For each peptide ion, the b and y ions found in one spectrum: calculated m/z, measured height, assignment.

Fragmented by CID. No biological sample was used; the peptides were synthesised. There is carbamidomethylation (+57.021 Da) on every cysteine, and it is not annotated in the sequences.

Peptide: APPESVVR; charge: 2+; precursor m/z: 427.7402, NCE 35
(169.097,19%) "b2"
(175.119,1%) "y1"
(266.150,1%) "b3"
(274.187,1%) "y2"
(295.169,1%) "y5^2"
(343.695,28%) "y6^2"
(373.256,1%) "y3"
(392.222,43%) "y7^2"
(395.193,2%) "b4"
(460.288,3%) "y4"
(482.225,1%) "b5"
(581.293,1%) "b6"
(589.330,3%) "y5"
(680.361,1%) "b7"
(686.383,100%) "y6"
(783.436,1%) "y7"

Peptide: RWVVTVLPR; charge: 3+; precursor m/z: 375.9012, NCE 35
(136.589,2%) "y2^2"
(172.097,1%) "b2^2"
(175.119,3%) "y1"
(193.132,8%) "y3^2"
(221.632,1%) "b3^2"
(242.666,22%) "y4^2"
(271.166,30%) "b4^2"
(272.172,67%) "y2"
(293.190,65%) "y5^2"
(321.690,52%) "b5^2"
(342.724,5%) "y6^2"
(343.188,3%) "b2"
(371.224,1%) "b6^2"
(385.256,100%) "y3"
(392.258,1%) "y7^2"
(427.766,33%) "b7^2"
(442.256,51%) "b3"
(476.292,1%) "b8^2"
(484.324,47%) "y4"
(485.298,15%) "y8^2"
(541.325,54%) "b4"
(585.372,62%) "y5"
(642.372,23%) "b5"
(684.440,1%) "y6"
(741.441,12%) "b6"
(783.509,1%) "y7"
(854.525,1%) "b7"
(951.577,1%) "b8"

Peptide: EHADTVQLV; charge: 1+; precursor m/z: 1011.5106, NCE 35
(338.146,1%) "b3"
(359.229,1%) "y3"
(453.173,3%) "b4"
(458.297,1%) "y4"
(554.221,4%) "b5"
(559.345,1%) "y5"
(653.289,35%) "b6"
(674.372,1%) "y6"
(745.409,6%) "y7"
(781.348,35%) "b7"
(882.468,2%) "y8"
(894.432,100%) "b8"

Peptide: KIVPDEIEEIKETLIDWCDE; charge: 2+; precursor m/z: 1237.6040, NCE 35
(423.118,9%) "y3"
(438.307,1%) "b4"
(553.334,6%) "b5"
(609.197,10%) "y4"
(647.866,1%) "b11^2"
(682.377,4%) "b6"
(711.334,2%) "y11^2"
(712.388,3%) "b12^2"
(724.224,8%) "y5"
(795.461,8%) "b7"
(819.453,5%) "b14^2"
(837.308,10%) "y6"
(840.377,2%) "y13^2"
(875.995,6%) "b15^2"
(924.504,10%) "b8"
(933.509,15%) "b16^2"
(950.392,8%) "y7"
(961.440,4%) "y15^2"
(1026.549,11%) "b17^2"
(1051.440,10%) "y8"
(1053.546,18%) "b9"
(1067.480,8%) "y17^2"
(1106.564,8%) "b18^2"
(1117.015,12%) "y18^2"
(1164.077,100%) "b19^2"
(1166.630,37%) "b10"
(1173.557,13%) "y19^2"
(1180.483,9%) "y9"
(1294.725,12%) "b11"
(1308.578,21%) "y10"
(1421.662,12%) "y11"
(1423.768,11%) "b12"
(1524.816,10%) "b13"
(1550.704,7%) "y12"
(1637.900,14%) "b14"
(1679.747,7%) "y13"
(1750.984,34%) "b15"
(1792.831,5%) "y14"
(1866.011,26%) "b16"
(1921.874,7%) "y15"

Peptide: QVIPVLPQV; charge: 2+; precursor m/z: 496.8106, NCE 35
(228.134,3%) "b2"
(246.145,1%) "y2"
(341.218,15%) "b3"
(343.198,97%) "y3"
(438.271,41%) "b4"
(456.282,6%) "y4"
(537.340,8%) "b5"
(555.350,1%) "y5"
(650.424,100%) "b6"
(652.403,30%) "y6"
(747.476,2%) "b7"
(765.487,15%) "y7"
(875.535,11%) "b8"

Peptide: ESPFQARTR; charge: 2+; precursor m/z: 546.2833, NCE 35
(175.119,3%) "y1"
(217.082,4%) "b2"
(252.156,1%) "y4^2"
(276.167,4%) "y2"
(314.135,1%) "b3"
(316.185,1%) "y5^2"
(389.720,2%) "y6^2"
(408.704,4%) "b7^2"
(432.268,1%) "y3"
(438.246,34%) "y7^2"
(461.203,1%) "b4"
(481.762,100%) "y8^2"
(503.305,3%) "y4"
(589.262,1%) "b5"
(631.363,2%) "y5"
(660.299,1%) "b6"
(778.432,1%) "y6"
(816.400,3%) "b7"
(875.485,1%) "y7"
(917.448,5%) "b8"
(962.517,1%) "y8"

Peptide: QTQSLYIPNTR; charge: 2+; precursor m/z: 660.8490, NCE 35
(230.114,1%) "b2"
(276.167,1%) "y2"
(300.677,1%) "y5^2"
(358.172,2%) "b3"
(382.208,1%) "y6^2"
(390.210,1%) "y3"
(445.204,1%) "b4"
(482.267,1%) "y8^2"
(487.262,100%) "y4"
(546.296,2%) "y9^2"
(558.288,7%) "b5"
(596.820,1%) "y10^2"
(600.346,28%) "y5"
(721.352,6%) "b6"
(763.410,48%) "y6"
(834.436,18%) "b7"
(876.494,5%) "y7"
(931.488,1%) "b8"
(963.526,9%) "y8"
(1045.531,1%) "b9"
(1091.584,5%) "y9"
(1146.579,1%) "b10"
(1192.632,1%) "y10"

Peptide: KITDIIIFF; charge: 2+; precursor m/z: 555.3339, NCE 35
(166.086,11%) "y1"
(242.186,1%) "b2"
(286.176,1%) "b5^2"
(313.155,81%) "y2"
(343.234,3%) "b3"
(399.260,11%) "b7^2"
(426.239,16%) "y3"
(458.261,3%) "b4"
(472.794,44%) "b8^2"
(539.323,27%) "y4"
(571.345,26%) "b5"
(652.407,2%) "y5"
(684.429,27%) "b6"
(767.434,1%) "y6"
(797.513,100%) "b7"
(868.482,4%) "y7"
(944.582,46%) "b8"
(981.566,1%) "y8"

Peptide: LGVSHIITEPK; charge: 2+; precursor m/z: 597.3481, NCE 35
(171.113,1%) "b2"
(244.166,78%) "y2"
(270.181,3%) "b3"
(294.174,2%) "y5^2"
(304.182,1%) "b6^2"
(357.213,4%) "b4"
(373.208,6%) "y3"
(411.248,1%) "b8^2"
(419.245,24%) "y7^2"
(462.761,63%) "y8^2"
(474.256,30%) "y4"
(494.272,26%) "b5"
(512.295,28%) "y9^2"
(524.295,3%) "b10^2"
(540.806,69%) "y10^2"
(587.340,55%) "y5"
(607.356,32%) "b6"
(700.424,58%) "y6"
(720.440,32%) "b7"
(821.488,18%) "b8"
(837.483,51%) "y7"
(924.515,54%) "y8"
(950.531,100%) "b9"
(1023.583,5%) "y9"
(1047.583,2%) "b10"
(1080.605,4%) "y10"

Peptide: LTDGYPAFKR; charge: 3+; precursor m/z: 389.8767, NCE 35
(152.111,2%) "y2^2"
(175.119,1%) "y1"
(215.139,11%) "b2"
(225.645,1%) "y3^2"
(261.163,1%) "y4^2"
(303.214,1%) "y2"
(309.690,2%) "y5^2"
(330.166,1%) "b3"
(391.221,1%) "y6^2"
(419.732,7%) "y7^2"
(450.282,1%) "y3"
(477.246,100%) "y8^2"
(497.256,1%) "b9^2"
(521.319,1%) "y4"
(527.769,17%) "y9^2"
(550.251,1%) "b5"
(618.372,3%) "y5"
(647.304,1%) "b6"
(718.341,1%) "b7"
(781.436,1%) "y6"
(838.457,1%) "y7"
(953.484,1%) "y8"

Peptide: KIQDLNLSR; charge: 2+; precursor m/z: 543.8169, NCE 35
(175.119,5%) "y1"
(242.186,7%) "b2"
(243.140,2%) "b4^2"
(245.143,1%) "y4^2"
(262.151,6%) "y2"
(299.682,3%) "b5^2"
(359.198,1%) "y6^2"
(370.245,4%) "b3"
(375.235,6%) "y3"
(413.245,2%) "b7^2"
(423.227,3%) "y7^2"
(456.761,1%) "b8^2"
(479.769,10%) "y8^2"
(485.272,25%) "b4"
(489.278,22%) "y4"
(598.356,25%) "b5"
(602.362,48%) "y5"
(712.399,3%) "b6"
(717.389,35%) "y6"
(825.483,8%) "b7"
(845.448,100%) "y7"
(912.515,6%) "b8"
(958.532,62%) "y8"

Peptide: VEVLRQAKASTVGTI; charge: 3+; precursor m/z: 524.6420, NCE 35
(229.118,14%) "b2"
(233.150,4%) "y2"
(290.171,5%) "y3"
(299.190,1%) "b5^2"
(328.187,4%) "b3"
(363.219,1%) "b6^2"
(388.729,1%) "y8^2"
(389.239,1%) "y4"
(398.737,2%) "b7^2"
(424.248,1%) "y9^2"
(441.271,2%) "b4"
(462.785,2%) "b8^2"
(488.277,3%) "y10^2"
(490.287,2%) "y5"
(498.303,10%) "b9^2"
(541.819,4%) "b10^2"
(566.328,1%) "y11^2"
(577.319,1%) "y6"
(592.343,7%) "b11^2"
(597.372,4%) "b5"
(622.870,3%) "y12^2"
(641.878,46%) "b12^2"
(648.356,1%) "y7"
(670.388,17%) "b13^2"
(672.404,25%) "y13^2"
(720.912,100%) "b14^2"
(725.430,2%) "b6"
(736.925,2%) "y14^2"
(776.451,1%) "y8"
(796.468,16%) "b7"
(847.488,1%) "y9"
(924.562,2%) "b8"
(975.547,1%) "y10"
(995.600,1%) "b9"
(1082.632,1%) "b10"
(1183.679,1%) "b11"
(1282.748,1%) "b12"

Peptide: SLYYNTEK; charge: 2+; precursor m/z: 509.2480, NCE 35
(147.113,1%) "y1"
(201.123,20%) "b2"
(276.155,1%) "y2"
(364.187,8%) "b3"
(377.203,1%) "y3"
(409.190,14%) "y6^2"
(465.732,2%) "y7^2"
(491.246,7%) "y4"
(527.250,1%) "b4"
(641.293,1%) "b5"
(654.309,23%) "y5"
(742.341,1%) "b6"
(817.373,100%) "y6"
(871.383,1%) "b7"
(930.457,1%) "y7"